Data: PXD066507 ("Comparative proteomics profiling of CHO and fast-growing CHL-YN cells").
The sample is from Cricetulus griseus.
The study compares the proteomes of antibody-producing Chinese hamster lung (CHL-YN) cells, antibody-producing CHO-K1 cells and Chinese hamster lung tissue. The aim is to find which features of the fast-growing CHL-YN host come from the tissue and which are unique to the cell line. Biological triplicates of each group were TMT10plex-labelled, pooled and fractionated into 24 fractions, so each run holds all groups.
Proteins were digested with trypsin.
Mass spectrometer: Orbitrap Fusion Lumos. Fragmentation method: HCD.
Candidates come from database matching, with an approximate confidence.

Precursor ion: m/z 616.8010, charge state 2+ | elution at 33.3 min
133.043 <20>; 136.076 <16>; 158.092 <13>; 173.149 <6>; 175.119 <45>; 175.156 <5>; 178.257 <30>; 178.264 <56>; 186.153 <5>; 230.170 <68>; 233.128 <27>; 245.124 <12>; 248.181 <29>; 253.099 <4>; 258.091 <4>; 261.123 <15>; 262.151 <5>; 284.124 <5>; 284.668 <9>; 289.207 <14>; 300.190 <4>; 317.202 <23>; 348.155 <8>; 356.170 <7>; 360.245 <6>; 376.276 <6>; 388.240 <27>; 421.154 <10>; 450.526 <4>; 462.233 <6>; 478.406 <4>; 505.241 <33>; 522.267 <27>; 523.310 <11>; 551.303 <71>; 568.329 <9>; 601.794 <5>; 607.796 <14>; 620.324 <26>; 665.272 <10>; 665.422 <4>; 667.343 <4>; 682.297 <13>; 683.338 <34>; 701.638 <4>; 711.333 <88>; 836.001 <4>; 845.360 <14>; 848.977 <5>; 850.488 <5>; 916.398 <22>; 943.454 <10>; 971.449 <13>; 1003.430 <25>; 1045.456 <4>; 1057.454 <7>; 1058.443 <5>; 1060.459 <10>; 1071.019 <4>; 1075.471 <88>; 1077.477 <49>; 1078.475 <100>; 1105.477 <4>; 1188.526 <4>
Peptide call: [TMT6plex]-SAYC[Carbamidomethyl]PYSR
Estimated confidence: 0.99
Close rivals: -
Formula: C51[13C]4H82N13[15N]O16S
Calculated mass: 1231.5858 Da
Precursor error: +1.3 ppm
Bond coverage: 6 of 7
Residues whose order the peaks leave open: P5-Y6
Labelled peaks:
133.043 <20> (immonium C(cam)); 136.076 <16> (immonium Y); 158.092 <13> (y1-17); 173.149 <6> (?); 175.119 <45> (y1); 175.156 <5> (?); 178.257 <30> (?); 178.264 <56> (?); 186.153 <5> (?); 230.170 <68> (cleaved tag); 233.128 <27> (?); 245.124 <12> (y2-17); 248.181 <29> (?); 253.099 <4> (?); 258.091 <4> (?); 261.123 <15> (?); 262.151 <5> (y2); 284.124 <5> (?); 284.668 <9> (?); 289.207 <14> (a1); 300.190 <4> (?); 317.202 <23> (b1); 348.155 <8> (PYS internal); 356.170 <7> (?); 360.245 <6> (a2); 376.276 <6> (?); 388.240 <27> (b2); 421.154 <10> (YC[Carbamidomethyl]P internal); 450.526 <4> (?); 462.233 <6> (?); 478.406 <4> (?); 505.241 <33> (y4-17); 522.267 <27> (y4); 523.310 <11> (a3); 551.303 <71> (b3); 568.329 <9> (?); 601.794 <5> (?); 607.796 <14> (prec-18^2); 620.324 <26> (?); 665.272 <10> (y5-17); 665.422 <4> (?); 667.343 <4> (?); 682.297 <13> (y5); 683.338 <34> (a4); 701.638 <4> (?); 711.333 <88> (b4); 836.001 <4> (?); 845.360 <14> (y6); 848.977 <5> (?); 850.488 <5> (?); 916.398 <22> (y7); 943.454 <10> (a6); 971.449 <13> (b6); 1003.430 <25> (?); 1045.456 <4> (?); 1057.454 <7> (?); 1058.443 <5> (?); 1060.459 <10> (?); 1071.019 <4> (?); 1075.471 <88> (?); 1077.477 <49> (?); 1078.475 <100> (?); 1105.477 <4> (?); 1188.526 <4> (?)